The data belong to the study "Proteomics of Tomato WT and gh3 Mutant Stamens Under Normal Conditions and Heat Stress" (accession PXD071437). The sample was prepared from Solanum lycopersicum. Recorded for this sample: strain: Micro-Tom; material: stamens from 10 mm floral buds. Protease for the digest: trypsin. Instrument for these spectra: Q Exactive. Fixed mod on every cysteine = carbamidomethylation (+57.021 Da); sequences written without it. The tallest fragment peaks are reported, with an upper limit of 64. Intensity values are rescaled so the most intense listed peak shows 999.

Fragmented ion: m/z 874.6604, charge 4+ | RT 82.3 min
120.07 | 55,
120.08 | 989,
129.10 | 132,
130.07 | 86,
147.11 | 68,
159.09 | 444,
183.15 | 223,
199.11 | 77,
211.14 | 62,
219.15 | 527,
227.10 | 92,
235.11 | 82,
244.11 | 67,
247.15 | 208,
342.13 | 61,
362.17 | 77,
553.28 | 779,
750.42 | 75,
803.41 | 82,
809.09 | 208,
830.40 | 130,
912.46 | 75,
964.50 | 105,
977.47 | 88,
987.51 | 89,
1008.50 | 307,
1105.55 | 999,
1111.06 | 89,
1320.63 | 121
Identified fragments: 147.11 y1 +K | 1008.50 y9 | 1105.55 y10 +P | 553.28 y10^2+ | 1320.63 y12 +SQ | 247.15 b2 +VF | 362.17 b3 +D | 830.40 b7 | 129.10 y1-18 | 219.15 a2 | 199.11 int(PT) | 227.10 int(PE) | 235.11 int(FS) | 244.11 int(GW) | 342.13 int(DPE) | 120.08 immonium F | 159.09 immonium W
Possible identities:
* VFDPELEANCHSTVVSGWFSQPPTSFDGKEK (prob. 60%)